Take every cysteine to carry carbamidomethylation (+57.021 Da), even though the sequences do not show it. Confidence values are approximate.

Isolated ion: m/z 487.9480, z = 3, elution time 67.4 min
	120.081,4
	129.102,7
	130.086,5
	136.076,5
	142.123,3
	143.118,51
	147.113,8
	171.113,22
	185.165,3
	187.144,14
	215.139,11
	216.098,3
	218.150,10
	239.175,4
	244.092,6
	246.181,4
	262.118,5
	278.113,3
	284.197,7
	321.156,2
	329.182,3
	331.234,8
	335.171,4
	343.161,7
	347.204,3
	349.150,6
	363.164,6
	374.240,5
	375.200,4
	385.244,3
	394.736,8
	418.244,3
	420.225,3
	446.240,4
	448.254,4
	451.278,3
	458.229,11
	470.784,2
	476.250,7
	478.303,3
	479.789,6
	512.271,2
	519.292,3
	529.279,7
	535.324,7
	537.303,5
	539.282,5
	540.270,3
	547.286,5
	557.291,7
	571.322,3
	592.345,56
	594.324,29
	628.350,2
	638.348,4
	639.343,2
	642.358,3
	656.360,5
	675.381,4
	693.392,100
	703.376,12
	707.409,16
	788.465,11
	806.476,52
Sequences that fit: {"TLNEVVVIGYGAVK": "99%"}
Precursor mass error: -1.2 ppm; Explained intensity: 34%; Cleavages seen: 11 of 13; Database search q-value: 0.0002; Species: Segatella baroniae; Observed mass: 1460.822 Da
Labelled peaks: y1-H2O+ = 129.10, y1-NH3+ = 130.09, immonium Y = 136.08, y1+ = 147.11, a2+ = 187.14, b2+ = 215.14, y2+ = 246.18, GYG internal = 278.11, b3+ = 329.18, NEV internal = 343.16, GYGA internal = 349.15, y4+ = 374.24, b4+ = 458.23, y5+ = 537.30, b5-H2O+ = 539.28, b5-NH3+ = 540.27, b5+ = 557.29, y6+ = 594.32, b6-H2O+ = 638.35, b6+ = 656.36, y7+ = 707.41, y8+ = 806.48
Probably co-isolated: GLLTGGFLAK, 2+, precursor 488.79. Ions: b2+ = 171.11, y2+ = 218.15, b3+ = 284.20, y3+ = 331.23, b4+ = 385.24, y4+ = 478.30, y5+ = 535.32, y6+ = 592.35, y7+ = 693.39

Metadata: The biological source of the sample is Segatella baroniae B14. The proteins underwent trypsin digestion. Spectra from Q Exactive HF, fragmentation method HCD.